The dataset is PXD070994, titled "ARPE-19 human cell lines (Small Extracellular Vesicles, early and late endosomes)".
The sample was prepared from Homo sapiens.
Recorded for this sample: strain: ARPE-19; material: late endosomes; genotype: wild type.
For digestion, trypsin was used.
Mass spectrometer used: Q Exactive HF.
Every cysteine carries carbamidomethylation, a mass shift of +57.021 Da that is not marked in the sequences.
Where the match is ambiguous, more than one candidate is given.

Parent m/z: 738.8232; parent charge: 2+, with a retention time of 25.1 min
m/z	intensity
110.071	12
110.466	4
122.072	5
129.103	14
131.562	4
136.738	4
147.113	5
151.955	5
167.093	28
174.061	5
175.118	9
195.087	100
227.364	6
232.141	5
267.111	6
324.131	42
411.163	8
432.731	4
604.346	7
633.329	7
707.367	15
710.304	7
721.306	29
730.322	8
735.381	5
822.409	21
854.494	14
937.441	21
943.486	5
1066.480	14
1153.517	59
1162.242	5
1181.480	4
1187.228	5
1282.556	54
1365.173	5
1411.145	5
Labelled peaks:
175.12	y(1) +R
232.14	y(2) +G
604.35	y(6)
735.38	y(7) +M
822.41	y(8) +S
937.44	y(9) +D
1066.48	y(10) +E
1153.52	y(11) +S
1282.56	y(12) +E
710.30	y(13)++ +H
195.09	b(2) +GH
324.13	b(3) +E
411.16	b(4) +S
167.09	a(2)
267.11	internal-HE
110.07	Imm-H
Candidate: GHESEDSMSTLAGR
Assignment confidence: high
Mods: none | Monoisotopic mass: 1475.6311 Da | Precursor error: +0.5 ppm | Intensity explained: 71% | Bond coverage: 10 of 13 | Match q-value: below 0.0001 | Protein: Neogenin (NEO1, Q92859) | Observed mass: 1475.632 Da | Order not shown by the fragments: S9-A12